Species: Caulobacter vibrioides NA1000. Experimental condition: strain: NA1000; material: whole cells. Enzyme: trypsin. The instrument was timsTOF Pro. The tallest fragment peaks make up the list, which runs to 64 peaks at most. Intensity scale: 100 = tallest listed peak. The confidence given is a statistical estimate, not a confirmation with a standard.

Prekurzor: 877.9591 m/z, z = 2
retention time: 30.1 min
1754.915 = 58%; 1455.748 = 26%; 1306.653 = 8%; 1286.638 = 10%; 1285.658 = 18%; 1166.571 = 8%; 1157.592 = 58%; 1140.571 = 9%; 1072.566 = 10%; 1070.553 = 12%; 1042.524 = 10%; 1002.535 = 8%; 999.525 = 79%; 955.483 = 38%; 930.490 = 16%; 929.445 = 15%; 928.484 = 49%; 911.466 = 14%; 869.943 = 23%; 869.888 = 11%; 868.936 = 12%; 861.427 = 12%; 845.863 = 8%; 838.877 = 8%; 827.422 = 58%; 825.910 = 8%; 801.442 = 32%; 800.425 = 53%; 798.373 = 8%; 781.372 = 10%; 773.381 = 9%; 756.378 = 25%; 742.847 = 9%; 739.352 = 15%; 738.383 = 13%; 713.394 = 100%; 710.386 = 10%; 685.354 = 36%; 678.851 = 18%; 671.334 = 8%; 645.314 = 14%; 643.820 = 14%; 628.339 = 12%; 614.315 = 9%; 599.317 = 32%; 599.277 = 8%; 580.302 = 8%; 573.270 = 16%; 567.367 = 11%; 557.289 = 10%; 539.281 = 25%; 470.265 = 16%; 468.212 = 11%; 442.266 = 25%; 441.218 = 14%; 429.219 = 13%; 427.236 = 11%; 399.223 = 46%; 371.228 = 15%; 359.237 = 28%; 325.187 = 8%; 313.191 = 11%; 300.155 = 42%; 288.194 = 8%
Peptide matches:
  ALDVAQSAAQSPQEAIR, 99%
Chemical formula: C73H123N23O27; Calculated monoisotopic mass: 1753.8959 Da; Matched intensity: 66%; Organism: Caulobacter vibrioides; Precursor neutral mass: 1753.904 Da; Residues whose order the peaks leave open: A1-D3, P12-E14, A15-R17
Peak assignments:
* 359.237 = y3+
* 713.394 = y6+
* 800.425 = y7+
* 928.484 = y8+
* 999.525 = y9+
* 1070.553 = y10+
* 1157.592 = y11+
* 1285.658 = y12+
* 678.851 = y13++
* 1455.748 = y14+
* 300.155 = b3+
* 399.223 = b4+
* 470.265 = b5+
* 685.354 = b7+
* 756.378 = b8+
* 827.422 = b9+
* 955.483 = b10+
* 1042.524 = b11+
* 599.317 = y5-NH3+
* 911.466 = y8-NH3+
* 1140.571 = y11-NH3+
* 580.302 = b6-H2O+
* 738.383 = b8-H2O+
* 739.352 = b8-NH3+
* 371.228 = a4+
* 442.266 = a5+
* 868.936 = prec-H2O++
* 539.281 = int(PQEAI)